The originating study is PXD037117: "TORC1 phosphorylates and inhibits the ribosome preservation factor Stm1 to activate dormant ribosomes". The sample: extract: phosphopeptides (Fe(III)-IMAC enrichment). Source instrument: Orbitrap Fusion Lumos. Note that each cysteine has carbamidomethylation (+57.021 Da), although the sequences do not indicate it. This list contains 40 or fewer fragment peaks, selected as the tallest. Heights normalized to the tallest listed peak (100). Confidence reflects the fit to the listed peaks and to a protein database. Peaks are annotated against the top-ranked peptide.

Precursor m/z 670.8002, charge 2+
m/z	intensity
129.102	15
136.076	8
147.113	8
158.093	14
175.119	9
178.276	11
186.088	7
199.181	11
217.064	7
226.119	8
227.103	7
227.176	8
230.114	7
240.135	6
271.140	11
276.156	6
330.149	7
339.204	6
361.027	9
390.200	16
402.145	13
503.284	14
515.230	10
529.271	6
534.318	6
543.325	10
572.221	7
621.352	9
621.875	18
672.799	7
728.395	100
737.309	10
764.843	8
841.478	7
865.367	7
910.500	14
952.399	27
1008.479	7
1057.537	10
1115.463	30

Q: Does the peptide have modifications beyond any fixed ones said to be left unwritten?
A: Yes - oxidation on M3 and phosphorylation on S4.

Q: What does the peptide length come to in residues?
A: 11 amino acid residues.

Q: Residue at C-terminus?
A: K = lysine.

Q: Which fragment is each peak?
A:
129.102  y1-H2O
147.113  y1
158.093  a2
186.088  b2
226.119  internal PQ
276.156  y2
339.204  internal LPQ
390.200  y3
402.145  b4-H3PO4
503.284  y4
515.230  b5-H3PO4
529.271  y9-H3PO4²⁺
728.395  y6
841.478  y7
910.500  y8-H3PO4
1008.479  y8
1057.537  y9-H3PO4

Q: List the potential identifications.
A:
  NAM[Oxidation]S[Phospho]LPQLNEK, very high

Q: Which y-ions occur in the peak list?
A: y1, y2, y3, y4, y6, y7 and y8.

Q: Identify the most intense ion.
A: The peak at m/z 728.395 is the ion y6, which here means the last 6 residues (PQLNEK), charge 1+.

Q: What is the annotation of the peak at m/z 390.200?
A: m/z: 390.200 | Ion: y3 | Description: the last 3 residues (NEK), charge 1+

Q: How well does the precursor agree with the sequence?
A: Calc. m/z 670.7994, error +1.1 ppm.